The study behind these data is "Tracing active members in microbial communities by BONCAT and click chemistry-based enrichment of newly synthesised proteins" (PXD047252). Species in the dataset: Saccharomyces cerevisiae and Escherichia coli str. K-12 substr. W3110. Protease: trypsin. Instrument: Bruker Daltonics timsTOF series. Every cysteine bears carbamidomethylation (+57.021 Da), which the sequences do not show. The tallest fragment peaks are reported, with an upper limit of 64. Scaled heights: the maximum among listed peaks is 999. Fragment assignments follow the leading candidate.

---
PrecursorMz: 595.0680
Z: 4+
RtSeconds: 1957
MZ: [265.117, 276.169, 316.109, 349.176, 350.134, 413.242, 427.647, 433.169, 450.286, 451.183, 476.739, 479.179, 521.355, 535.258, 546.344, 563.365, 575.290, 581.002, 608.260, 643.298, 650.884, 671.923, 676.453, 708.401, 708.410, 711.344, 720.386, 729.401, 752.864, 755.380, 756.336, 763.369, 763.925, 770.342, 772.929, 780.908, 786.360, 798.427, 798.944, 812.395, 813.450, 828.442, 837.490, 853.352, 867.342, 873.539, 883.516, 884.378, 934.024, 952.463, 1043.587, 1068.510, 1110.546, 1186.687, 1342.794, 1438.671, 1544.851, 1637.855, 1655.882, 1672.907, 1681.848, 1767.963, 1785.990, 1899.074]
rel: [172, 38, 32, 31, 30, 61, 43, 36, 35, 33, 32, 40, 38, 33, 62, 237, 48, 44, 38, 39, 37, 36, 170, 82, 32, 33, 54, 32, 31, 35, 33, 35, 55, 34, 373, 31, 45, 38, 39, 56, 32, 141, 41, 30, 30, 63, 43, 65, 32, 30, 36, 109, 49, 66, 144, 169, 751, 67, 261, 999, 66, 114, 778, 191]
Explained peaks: y3 (450.286), y4 (563.365), y5 (676.453), y10 (1186.687), y11 (1342.794), y13 (1544.851), y13 2+ (772.929), y14 (1672.907), y15 (1785.990), y16 (1899.074), b3 (350.134), b4 (479.179), y4-NH3 (546.344), y13-H2O 2+ (763.925), y14-NH3 (1655.882), y14-NH3 2+ (828.442), a2 (265.117), a4 (451.183), internal-FK (276.169), internal-GEII (413.242)
ID: YEGEIIQSDRPGENILLFKR
Certainty: secure, 99%
Next best: -
Molecular formula: C106H169N29O33
Precursor mass error: -0.4 ppm
Explained intensity: 69%
Cleavages seen: 10 of 19
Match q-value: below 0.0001
Protein's organism: Escherichia coli
Neutral mass: 2376.243 Da
Residues whose order the peaks leave open: Y1-G3, S8-D9, P11-I15, F18-R20